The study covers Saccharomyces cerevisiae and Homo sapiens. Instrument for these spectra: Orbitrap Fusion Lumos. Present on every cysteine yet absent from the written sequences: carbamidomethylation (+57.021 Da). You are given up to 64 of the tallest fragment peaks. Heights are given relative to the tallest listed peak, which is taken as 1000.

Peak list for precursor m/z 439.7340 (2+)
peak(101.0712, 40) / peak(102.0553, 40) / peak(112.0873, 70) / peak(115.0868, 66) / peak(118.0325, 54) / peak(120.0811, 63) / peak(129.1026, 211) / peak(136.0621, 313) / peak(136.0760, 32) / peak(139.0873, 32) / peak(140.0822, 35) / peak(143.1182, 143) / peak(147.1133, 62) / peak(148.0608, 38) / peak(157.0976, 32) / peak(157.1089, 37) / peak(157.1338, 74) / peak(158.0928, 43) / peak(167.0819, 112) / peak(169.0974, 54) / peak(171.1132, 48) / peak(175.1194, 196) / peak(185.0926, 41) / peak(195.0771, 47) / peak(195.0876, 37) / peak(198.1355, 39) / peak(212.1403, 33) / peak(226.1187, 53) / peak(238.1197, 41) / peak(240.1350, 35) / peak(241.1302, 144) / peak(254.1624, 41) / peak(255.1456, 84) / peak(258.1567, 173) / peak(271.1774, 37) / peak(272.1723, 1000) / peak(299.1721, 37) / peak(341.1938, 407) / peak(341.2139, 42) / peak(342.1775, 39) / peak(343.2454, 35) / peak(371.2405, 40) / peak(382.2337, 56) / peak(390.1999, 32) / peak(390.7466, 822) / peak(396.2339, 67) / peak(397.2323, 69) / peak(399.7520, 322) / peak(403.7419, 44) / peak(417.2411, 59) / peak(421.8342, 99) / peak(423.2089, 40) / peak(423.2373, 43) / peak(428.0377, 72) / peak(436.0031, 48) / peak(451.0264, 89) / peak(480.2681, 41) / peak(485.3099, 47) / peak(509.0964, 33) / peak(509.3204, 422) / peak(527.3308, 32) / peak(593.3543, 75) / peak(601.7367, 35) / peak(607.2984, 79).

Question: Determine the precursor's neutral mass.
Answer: Multiplying (m/z − 1.00728) by 2 gives a neutral mass of 877.453 Da.

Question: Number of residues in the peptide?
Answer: It contains 7 residues.

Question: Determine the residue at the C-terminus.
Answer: R, that is, arginine.

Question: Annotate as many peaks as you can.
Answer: 175.1194 = y1 +R, 272.1723 = y2 +P, 607.2984 = b5, 157.1089 = y1-H2O, 158.0928 = y1-NH3, 254.1624 = y2-H2O, 255.1456 = y2-NH3, 341.1938 = y3-H3PO4, 212.1403 = b4-NH3²⁺, 509.3204 = b5-H3PO4, 157.1338 = a2, 390.7466 = parent-H3PO4²⁺, 112.0873 = imm. R-NH3

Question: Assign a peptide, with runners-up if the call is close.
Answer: LARVS[Phospho]PR
Estimated confidence: 99%

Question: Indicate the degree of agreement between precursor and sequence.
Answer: By calculation the m/z is 439.7340, which means an error of -0.1 ppm.

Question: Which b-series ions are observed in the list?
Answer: b5.

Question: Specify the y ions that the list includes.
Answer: y1 and y2.